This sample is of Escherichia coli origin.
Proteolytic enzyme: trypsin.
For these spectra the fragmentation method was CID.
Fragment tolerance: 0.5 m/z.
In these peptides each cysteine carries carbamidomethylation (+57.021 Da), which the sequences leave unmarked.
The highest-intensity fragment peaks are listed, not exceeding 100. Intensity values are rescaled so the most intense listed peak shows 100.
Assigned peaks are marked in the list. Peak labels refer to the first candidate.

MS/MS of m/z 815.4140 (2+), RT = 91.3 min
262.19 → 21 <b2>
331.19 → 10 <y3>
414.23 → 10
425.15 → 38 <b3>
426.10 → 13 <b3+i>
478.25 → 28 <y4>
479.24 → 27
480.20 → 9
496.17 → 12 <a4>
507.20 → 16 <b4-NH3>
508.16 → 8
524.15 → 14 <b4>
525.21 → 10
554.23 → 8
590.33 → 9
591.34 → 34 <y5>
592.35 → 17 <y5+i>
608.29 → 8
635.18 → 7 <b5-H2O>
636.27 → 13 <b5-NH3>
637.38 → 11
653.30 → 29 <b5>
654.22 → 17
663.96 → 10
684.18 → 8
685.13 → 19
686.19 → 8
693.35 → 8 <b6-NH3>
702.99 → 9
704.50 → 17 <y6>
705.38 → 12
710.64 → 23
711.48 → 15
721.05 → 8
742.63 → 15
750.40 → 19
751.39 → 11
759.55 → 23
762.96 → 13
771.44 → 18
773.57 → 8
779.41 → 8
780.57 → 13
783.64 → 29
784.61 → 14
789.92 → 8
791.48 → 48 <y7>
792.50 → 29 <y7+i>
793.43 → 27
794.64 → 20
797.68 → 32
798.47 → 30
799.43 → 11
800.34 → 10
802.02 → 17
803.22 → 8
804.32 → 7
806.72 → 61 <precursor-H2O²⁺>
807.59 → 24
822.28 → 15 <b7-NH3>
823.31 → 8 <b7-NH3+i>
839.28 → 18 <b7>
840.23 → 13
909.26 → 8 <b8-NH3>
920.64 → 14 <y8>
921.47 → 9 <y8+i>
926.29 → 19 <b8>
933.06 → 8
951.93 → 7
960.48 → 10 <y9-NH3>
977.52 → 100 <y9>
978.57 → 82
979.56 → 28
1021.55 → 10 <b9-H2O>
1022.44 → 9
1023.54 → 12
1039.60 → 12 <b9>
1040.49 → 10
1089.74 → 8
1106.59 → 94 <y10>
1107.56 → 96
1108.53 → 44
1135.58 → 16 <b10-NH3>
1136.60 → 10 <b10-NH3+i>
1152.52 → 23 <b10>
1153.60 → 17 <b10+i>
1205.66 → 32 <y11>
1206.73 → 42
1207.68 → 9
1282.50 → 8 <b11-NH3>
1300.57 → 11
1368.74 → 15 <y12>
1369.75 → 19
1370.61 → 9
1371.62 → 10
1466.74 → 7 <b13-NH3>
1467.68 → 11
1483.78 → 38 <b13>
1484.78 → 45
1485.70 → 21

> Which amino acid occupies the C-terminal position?
Lysine (K).

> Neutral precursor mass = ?
Mass (neutral) 1628.813 Da, computed as (m/z − 1.00728) × 2.

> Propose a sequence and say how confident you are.
1. FNYVEGESLIM[Oxidation]ALK, very high